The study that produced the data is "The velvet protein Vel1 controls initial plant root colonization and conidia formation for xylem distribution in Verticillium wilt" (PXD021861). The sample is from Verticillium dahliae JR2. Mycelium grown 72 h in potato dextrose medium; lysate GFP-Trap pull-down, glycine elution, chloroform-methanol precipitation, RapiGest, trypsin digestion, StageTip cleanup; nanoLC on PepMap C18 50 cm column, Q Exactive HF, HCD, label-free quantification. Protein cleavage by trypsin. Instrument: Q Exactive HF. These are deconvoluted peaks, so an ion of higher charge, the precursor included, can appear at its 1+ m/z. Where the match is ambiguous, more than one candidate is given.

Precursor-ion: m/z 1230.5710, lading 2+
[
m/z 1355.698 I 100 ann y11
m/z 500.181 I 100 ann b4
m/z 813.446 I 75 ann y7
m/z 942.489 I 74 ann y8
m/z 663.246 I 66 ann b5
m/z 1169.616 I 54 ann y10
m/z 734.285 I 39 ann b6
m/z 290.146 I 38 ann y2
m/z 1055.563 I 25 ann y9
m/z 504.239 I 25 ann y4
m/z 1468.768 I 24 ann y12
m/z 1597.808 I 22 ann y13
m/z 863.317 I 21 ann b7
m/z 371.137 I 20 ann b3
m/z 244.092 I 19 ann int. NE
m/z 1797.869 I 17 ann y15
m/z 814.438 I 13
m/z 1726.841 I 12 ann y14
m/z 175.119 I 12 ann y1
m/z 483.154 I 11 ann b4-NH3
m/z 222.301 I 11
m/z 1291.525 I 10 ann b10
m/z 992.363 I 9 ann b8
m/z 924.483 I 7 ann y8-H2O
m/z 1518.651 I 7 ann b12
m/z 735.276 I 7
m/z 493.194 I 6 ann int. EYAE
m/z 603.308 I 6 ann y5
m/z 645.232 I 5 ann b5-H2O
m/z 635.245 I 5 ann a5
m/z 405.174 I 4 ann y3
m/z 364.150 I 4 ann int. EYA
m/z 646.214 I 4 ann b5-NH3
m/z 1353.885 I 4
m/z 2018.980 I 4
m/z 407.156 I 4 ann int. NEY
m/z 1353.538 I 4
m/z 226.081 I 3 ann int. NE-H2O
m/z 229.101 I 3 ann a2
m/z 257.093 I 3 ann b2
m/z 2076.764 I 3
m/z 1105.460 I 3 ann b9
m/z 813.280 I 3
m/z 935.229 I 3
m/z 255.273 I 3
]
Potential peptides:
#1 C(pyrocam)INEYAEEIWNIEPLVVDDR | 75%
#2 anything else | 25%